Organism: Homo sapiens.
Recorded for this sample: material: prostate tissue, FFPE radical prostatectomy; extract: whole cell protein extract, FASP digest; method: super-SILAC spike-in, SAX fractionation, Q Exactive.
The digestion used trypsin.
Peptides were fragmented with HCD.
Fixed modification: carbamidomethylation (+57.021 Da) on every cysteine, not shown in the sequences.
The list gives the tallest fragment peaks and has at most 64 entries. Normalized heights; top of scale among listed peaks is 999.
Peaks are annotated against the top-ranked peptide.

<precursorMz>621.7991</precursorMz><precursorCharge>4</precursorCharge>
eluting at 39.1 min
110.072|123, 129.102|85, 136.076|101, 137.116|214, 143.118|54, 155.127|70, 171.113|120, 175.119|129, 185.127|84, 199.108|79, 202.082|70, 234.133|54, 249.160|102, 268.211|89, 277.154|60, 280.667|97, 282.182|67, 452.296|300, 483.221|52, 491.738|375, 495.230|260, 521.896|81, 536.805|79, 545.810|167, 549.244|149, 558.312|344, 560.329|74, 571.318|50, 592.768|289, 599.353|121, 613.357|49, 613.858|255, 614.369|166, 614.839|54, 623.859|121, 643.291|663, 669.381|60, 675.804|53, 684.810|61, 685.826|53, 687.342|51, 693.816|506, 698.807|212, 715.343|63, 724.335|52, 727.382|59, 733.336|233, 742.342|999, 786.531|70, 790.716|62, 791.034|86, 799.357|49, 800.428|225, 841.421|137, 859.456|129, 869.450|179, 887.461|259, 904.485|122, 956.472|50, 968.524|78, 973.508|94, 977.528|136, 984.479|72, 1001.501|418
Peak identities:
Y immonium	136.076
PT-CO internal	171.113
y1	175.119
PT internal	199.108
SN internal	202.082
y5^2	280.667
b4-H2O	452.296
y9-NH3^2	483.221
y9^2	491.738
y14^3	495.230
y5	560.329
y11^2	592.768
b5	599.353
y12^2	643.291
y13-H2O^2	684.810
b14-NH3^2	685.826
y13^2	693.816
y7-NH3	715.343
y14-H2O^2	733.336
y14^2	742.342
y23^3	791.034
y15^2	799.357
b8	800.428
b9-H2O	869.450
b9	887.461
a10	973.508
b10-NH3	984.479
b10	1001.501
Interpretation: LSRLESGGSNPTTSDSYGDRASAR, probability 99%
Modifications: none | Chemical formula: C99H162N34O41 | Theoretical neutral mass: 2483.1637 Da | Precursor mass error: +1.5 ppm | Share of listed intensity explained: 61% | Protein: Protein phosphatase 1 regulatory subunit 12B (PPP1R12B, O60237) | Protein's organism: Homo sapiens | Measured neutral mass: 2483.167 Da | Residues whose order the peaks leave open: S2-E5, S6-G8, S14-D15, S16-D19, R20-A23